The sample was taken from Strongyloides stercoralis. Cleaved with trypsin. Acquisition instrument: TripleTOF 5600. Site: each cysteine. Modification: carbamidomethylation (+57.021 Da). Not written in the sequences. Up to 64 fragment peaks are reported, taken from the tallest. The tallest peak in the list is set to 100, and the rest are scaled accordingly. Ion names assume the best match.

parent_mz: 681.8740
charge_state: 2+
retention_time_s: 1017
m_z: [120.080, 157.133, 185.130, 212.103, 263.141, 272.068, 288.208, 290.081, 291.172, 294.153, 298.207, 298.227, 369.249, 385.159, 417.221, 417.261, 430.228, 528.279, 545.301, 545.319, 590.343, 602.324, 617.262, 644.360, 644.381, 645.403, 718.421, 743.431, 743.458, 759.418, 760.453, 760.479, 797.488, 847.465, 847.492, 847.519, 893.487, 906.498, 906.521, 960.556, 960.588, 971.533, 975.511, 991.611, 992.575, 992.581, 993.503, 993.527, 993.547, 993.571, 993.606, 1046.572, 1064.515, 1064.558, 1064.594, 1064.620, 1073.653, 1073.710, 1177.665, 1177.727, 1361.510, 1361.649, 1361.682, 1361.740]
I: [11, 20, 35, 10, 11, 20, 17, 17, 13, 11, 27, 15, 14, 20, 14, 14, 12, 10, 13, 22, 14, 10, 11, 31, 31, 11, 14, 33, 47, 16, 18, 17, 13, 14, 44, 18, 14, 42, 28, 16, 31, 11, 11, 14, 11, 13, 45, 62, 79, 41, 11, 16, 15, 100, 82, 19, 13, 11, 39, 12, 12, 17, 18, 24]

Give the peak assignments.
y3	291.172
y6	590.343
y8	760.453
y9	847.492
y10	960.588
y11	1073.653
b2	290.081
y8-NH3	743.431
b2-H2O	272.068
b3-H2O	385.159

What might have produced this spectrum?
ECILSGLLSVSGK
Est. probability: 0.99